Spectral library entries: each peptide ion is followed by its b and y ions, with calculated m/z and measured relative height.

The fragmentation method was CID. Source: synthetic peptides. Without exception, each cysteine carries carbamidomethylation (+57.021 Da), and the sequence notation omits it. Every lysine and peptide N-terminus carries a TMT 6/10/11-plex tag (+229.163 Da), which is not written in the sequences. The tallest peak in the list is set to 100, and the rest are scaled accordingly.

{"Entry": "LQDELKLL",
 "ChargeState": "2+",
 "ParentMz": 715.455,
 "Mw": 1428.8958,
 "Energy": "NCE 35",
 "mz": [343.254, 358.268, 471.313, 544.332, 586.340, 593.366, 602.444, 649.908, 828.466, 844.570, 959.597, 1087.656],
 "intensity": [61, 1, 100, 1, 83, 76, 37, 97, 10, 57, 12, 15],
 "ann": ["b1", "y4++", "b2", "y7++", "b3", "b6++", "y3", "b7++", "b5", "y5", "y6", "y7"]}

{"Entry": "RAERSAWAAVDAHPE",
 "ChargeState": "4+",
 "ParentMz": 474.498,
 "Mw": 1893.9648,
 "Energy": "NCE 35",
 "mz": [227.108, 245.113, 248.156, 277.166, 300.845, 362.872, 371.730, 386.271, 410.230, 437.214, 443.253, 450.764, 453.209, 457.308, 481.595, 505.274, 543.804, 550.960, 568.236, 579.323, 583.311, 614.841, 664.375, 667.305, 721.889, 738.342, 757.407],
 "intensity": [1, 41, 2, 1, 1, 4, 1, 8, 20, 1, 9, 2, 21, 2, 98, 14, 3, 44, 6, 9, 1, 19, 3, 3, 38, 2, 100],
 "ann": ["y4++", "y2", "b4+++", "b5+++", "b6+++", "b7+++", "b4++", "b1", "b9+++", "y12+++", "b10+++", "b6++", "y4", "b2", "b11+++", "b12+++", "b7++", "b13+++", "y5", "b8++", "b14+++", "b9++", "b10++", "y6", "b11++", "y7", "b12++"]}

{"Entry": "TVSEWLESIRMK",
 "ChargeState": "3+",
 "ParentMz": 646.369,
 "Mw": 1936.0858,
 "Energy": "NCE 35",
 "mz": [331.218, 376.276, 388.754, 430.286, 432.270, 496.792, 507.316, 517.318, 553.334, 710.895, 715.896, 754.411, 776.501, 781.416, 803.945, 832.440, 863.533, 945.524, 1074.567, 1161.599],
 "intensity": [18, 65, 12, 47, 100, 6, 59, 24, 18, 6, 41, 53, 6, 24, 71, 53, 29, 24, 29, 6],
 "ann": ["b1", "y1", "y4++", "b2", "y5++", "y6++", "y2", "b3", "y7++", "y9++", "b10++", "y10++", "y4", "b11++", "y11++", "b5", "y5", "b6", "b7", "b8"]}

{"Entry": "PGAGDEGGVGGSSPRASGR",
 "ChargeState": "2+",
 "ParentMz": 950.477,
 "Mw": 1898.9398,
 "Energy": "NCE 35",
 "mz": [384.244, 390.210, 455.282, 512.303, 627.330, 637.316, 643.363, 694.829, 730.395, 756.373, 758.859, 791.395, 813.394, 817.427, 863.421, 870.415, 874.449, 931.470, 969.484, 1026.505, 1083.527, 1087.560, 1144.582, 1170.559, 1257.591, 1273.624, 1354.644, 1510.745, 1581.782, 1725.835],
 "intensity": [3, 3, 3, 5, 100, 7, 7, 1, 3, 22, 1, 3, 4, 5, 30, 9, 9, 5, 7, 4, 3, 3, 33, 7, 5, 67, 5, 3, 1, 4],
 "ann": ["b2", "y4", "b3", "b4", "b5", "y14++", "y6", "y15++", "y7", "b6", "y17++", "b16++", "b7", "y8", "b18++", "b8", "y9", "y10", "b9", "b10", "b11", "y12", "y13", "b12", "b13", "y14", "b14", "b15", "b16", "b18"]}

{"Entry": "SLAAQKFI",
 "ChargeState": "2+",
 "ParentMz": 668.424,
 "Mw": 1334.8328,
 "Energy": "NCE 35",
 "mz": [317.202, 430.286, 501.323, 510.326, 529.342, 572.361, 602.876, 636.428, 700.419, 764.487, 835.524, 906.561, 1019.645],
 "intensity": [15, 17, 20, 2, 67, 16, 100, 65, 13, 11, 20, 21, 13],
 "ann": ["b1", "b2", "b3", "y7++", "b6++", "b4", "b7++", "y3", "b5", "y4", "y5", "y6", "y7"]}

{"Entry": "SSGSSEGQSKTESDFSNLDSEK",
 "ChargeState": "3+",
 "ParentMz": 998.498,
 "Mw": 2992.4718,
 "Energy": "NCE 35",
 "mz": [317.202, 376.276, 505.318, 548.288, 584.806, 592.350, 635.320, 642.319, 697.370, 707.377, 747.894, 764.362, 800.881, 812.415, 820.461, 821.384, 855.931, 913.444, 934.504, 949.442, 986.979, 1021.536, 1023.026, 1030.495, 1036.474, 1087.055, 1115.566, 1144.058, 1168.605, 1201.572, 1223.603, 1267.119, 1309.609, 1339.146, 1370.664, 1499.706, 1600.754],
 "intensity": [2, 14, 2, 6, 2, 43, 4, 6, 8, 10, 4, 14, 4, 27, 14, 8, 6, 100, 27, 10, 10, 10, 6, 6, 2, 12, 16, 10, 29, 69, 4, 6, 16, 10, 12, 4, 4],
 "ann": ["b1", "y1", "y2", "b4", "y8++", "y3", "b5", "y9++", "b10++", "y4", "b11++", "b6", "y12++", "b12++", "y5", "b7", "b13++", "b14++", "y6", "b8", "b15++", "y7", "y14++", "b16++", "b9", "y15++", "y16++", "b18++", "y8", "b19++", "y18++", "y19++", "b21++", "y21++", "y10", "y11", "y12"]}

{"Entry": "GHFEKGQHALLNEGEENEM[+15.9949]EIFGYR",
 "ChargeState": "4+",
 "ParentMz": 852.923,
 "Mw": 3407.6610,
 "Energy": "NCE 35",
 "mz": [338.182, 392.703, 395.204, 460.591, 466.221, 484.270, 521.965, 530.742, 542.272, 557.824, 559.659, 587.763, 597.674, 621.853, 640.688, 652.285, 655.356, 659.695, 690.383, 700.362, 702.709, 722.997, 725.901, 745.723, 765.683, 782.443, 783.738, 784.399, 809.838, 826.752, 838.985, 875.764, 896.007, 903.776, 918.778, 923.402, 931.434, 956.473, 960.528, 979.944, 989.039, 1005.495, 1015.462, 1024.503, 1041.500, 1053.560, 1057.620, 1060.477, 1078.857, 1083.992, 1118.082, 1174.520, 1176.532, 1239.624, 1303.562, 1432.605, 1489.626, 1618.669, 1732.712],
 "intensity": [2, 1, 19, 6, 1, 14, 19, 4, 43, 2, 16, 4, 21, 6, 35, 1, 11, 12, 9, 2, 58, 6, 8, 67, 2, 15, 35, 15, 8, 54, 18, 25, 10, 5, 50, 2, 16, 100, 24, 1, 8, 71, 1, 11, 1, 12, 2, 9, 19, 5, 14, 18, 1, 5, 8, 2, 4, 1, 1],
 "ann": ["y2", "y6++", "y3", "b8+++", "y7++", "b9+++", "b10+++", "y8++", "y4", "b6++", "b11+++", "y9++", "b12+++", "b7++", "b13+++", "y10++", "y5", "b14+++", "b8++", "b4", "b15+++", "y18+++", "b9++", "b16+++", "y19+++", "b10++", "b17+++", "y6", "y13++", "b18+++", "b11++", "b19+++", "b12++", "y21+++", "b20+++", "y15++", "y7", "b21+++", "b13++", "y16++", "b14++", "b22+++", "y17++", "b23+++", "y24+++", "b15++", "b5", "y8", "b24+++", "y18++", "b16++", "y9", "y20++", "b18++", "y10", "y11", "y12", "y13", "y14"]}

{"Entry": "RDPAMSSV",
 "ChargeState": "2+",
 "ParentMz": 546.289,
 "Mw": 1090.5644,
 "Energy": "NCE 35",
 "mz": [205.118, 292.150, 335.198, 386.271, 400.718, 423.191, 444.234, 487.750, 494.228, 501.298, 591.281, 669.388, 706.308, 800.429, 887.461, 974.493],
 "intensity": [5, 2, 9, 16, 19, 5, 26, 48, 7, 100, 66, 6, 1, 11, 4, 2],
 "ann": ["y2", "y3", "b4++", "b1", "b5++", "y4", "b6++", "b7++", "y5", "b2", "y6", "b4", "y7", "b5", "b6", "b7"]}

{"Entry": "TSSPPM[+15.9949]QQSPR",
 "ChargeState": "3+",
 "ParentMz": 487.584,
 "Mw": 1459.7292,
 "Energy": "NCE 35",
 "mz": [175.119, 244.135, 272.172, 308.164, 331.218, 359.204, 381.682, 418.250, 430.208, 505.282, 522.251, 565.767, 602.335, 615.321, 699.387, 762.356, 846.423, 859.409, 974.481],
 "intensity": [18, 4, 25, 7, 5, 84, 4, 16, 20, 64, 18, 4, 5, 100, 2, 16, 9, 25, 4],
 "ann": ["y1", "y4++", "y2", "y5++", "b1", "y3", "y6++", "b2", "y7++", "b3", "y9++", "y10++", "b4", "y5", "b5", "y6", "b6", "y7", "b7"]}

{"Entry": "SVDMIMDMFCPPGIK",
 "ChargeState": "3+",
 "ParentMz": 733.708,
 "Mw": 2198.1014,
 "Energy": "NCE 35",
 "mz": [322.221, 370.747, 376.276, 450.762, 489.360, 524.297, 531.298, 546.381, 589.817, 643.434, 662.338, 712.851, 740.487, 775.422, 900.517, 906.463, 1021.490, 1047.586, 1152.530, 1299.599, 1459.629],
 "intensity": [10, 100, 28, 24, 7, 7, 3, 17, 7, 28, 7, 24, 62, 17, 21, 7, 24, 3, 21, 10, 31],
 "ann": ["y4++", "y5++", "y1", "y6++", "y2", "y7++", "b3", "y3", "y8++", "y4", "b4", "y10++", "y5", "b5", "y6", "b6", "b7", "y7", "b8", "b9", "b10"]}

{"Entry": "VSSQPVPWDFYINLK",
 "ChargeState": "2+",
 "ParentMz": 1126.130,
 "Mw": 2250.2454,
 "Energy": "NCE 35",
 "mz": [329.239, 376.276, 416.271, 489.360, 503.303, 603.403, 631.361, 712.892, 716.487, 728.414, 827.482, 879.550, 924.535, 1026.619, 1110.615, 1141.646, 1225.641, 1327.725, 1372.710, 1424.778, 1523.846, 1535.773, 1620.899, 1648.857, 1762.900, 1835.989, 1875.984, 1923.021],
 "intensity": [4, 10, 6, 8, 9, 33, 59, 2, 12, 14, 71, 12, 1, 52, 4, 8, 35, 3, 7, 100, 4, 7, 53, 7, 5, 4, 5, 7],
 "ann": ["b1", "y1", "b2", "y2", "b3", "y3", "b4", "y9++", "y4", "b5", "b6", "y5", "b7", "y6", "b8", "y7", "b9", "y8", "b10", "y9", "y10", "b11", "y11", "b12", "b13", "y13", "b14", "y14"]}

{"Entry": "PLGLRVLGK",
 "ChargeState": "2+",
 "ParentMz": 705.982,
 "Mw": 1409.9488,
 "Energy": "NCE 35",
 "mz": [327.223, 376.276, 383.760, 401.279, 433.297, 440.307, 457.821, 486.332, 489.837, 497.328, 518.347, 542.874, 546.381, 610.413, 645.450, 766.514, 801.551, 865.582, 914.635, 971.656, 978.666, 1035.688, 1084.740],
 "intensity": [4, 63, 3, 6, 69, 31, 26, 100, 10, 26, 13, 7, 57, 37, 74, 40, 16, 14, 9, 53, 29, 29, 17],
 "ann": ["b1", "y1", "b5++", "y5++", "y2", "b2", "y6++", "y7++", "b7++", "b3", "b8++", "y8++", "y3", "b4", "y4", "b5", "y5", "b6", "y6", "y7", "b7", "b8", "y8"]}